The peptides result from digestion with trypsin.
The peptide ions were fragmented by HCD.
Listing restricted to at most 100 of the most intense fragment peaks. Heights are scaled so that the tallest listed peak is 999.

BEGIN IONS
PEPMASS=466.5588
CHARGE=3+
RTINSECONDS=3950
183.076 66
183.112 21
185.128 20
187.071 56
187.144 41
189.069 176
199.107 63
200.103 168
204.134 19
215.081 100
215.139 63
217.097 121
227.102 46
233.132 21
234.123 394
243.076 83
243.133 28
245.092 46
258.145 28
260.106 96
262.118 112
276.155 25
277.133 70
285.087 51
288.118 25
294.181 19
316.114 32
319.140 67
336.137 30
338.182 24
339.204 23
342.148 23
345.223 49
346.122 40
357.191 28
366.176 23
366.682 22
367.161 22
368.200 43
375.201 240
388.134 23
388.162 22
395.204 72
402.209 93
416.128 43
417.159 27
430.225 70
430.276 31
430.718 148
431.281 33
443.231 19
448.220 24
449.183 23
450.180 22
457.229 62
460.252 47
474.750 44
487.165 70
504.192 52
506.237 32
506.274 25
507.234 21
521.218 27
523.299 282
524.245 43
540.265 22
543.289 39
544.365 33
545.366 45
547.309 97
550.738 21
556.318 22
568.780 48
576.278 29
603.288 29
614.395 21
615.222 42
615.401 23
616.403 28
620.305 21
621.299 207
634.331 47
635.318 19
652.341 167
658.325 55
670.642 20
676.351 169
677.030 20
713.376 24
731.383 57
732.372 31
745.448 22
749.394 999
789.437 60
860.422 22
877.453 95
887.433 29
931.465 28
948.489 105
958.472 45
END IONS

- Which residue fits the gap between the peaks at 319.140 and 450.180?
  Observed 131.040, residue mass 131.040, matched to methionine (M).

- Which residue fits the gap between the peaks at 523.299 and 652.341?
  That is a gap of 129.042, so it matches glutamate (E) (residue mass 129.043).

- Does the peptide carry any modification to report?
  No, none.

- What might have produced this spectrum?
  NFGMAQPEGYRK - 0.99

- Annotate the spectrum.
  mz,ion
187.07,EG internal
189.07,GM internal
199.11,PE-CO internal
200.10,AQ internal
227.10,PE internal
234.12,a2
245.09,b2-NH3
260.11,GMA internal
262.12,b2
319.14,b3
336.14,FGM internal
375.20,y6²⁺
388.16,GMAQ internal
430.23,y7-H2O²⁺
430.72,y7-NH3²⁺
450.18,b4
474.75,y8²⁺
504.19,b5-NH3
506.24,EGYR internal
506.27,y4-NH3
521.22,b5
523.30,y4
540.27,y9²⁺
568.78,y10²⁺
603.29,PEGYR internal
634.33,y5-H2O
635.32,y5-NH3
652.34,y5
731.38,y6-H2O
732.37,y6-NH3
749.39,y6
860.42,y7-NH3
877.45,y7
931.47,y8-NH3
948.49,y8

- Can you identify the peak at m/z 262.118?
  The identity of the m/z 262.118 peak is b2: the first 2 residues (NF), charge 1+.

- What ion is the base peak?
  The ion observed at m/z 749.394 is y6. It represents the last 6 residues (PEGYRK), charge 1+.

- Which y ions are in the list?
  y4, y5, y6, y7, y8, y9 and y10.

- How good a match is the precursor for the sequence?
  Using the theoretical m/z of 466.5592, one obtains an error of -0.9 ppm.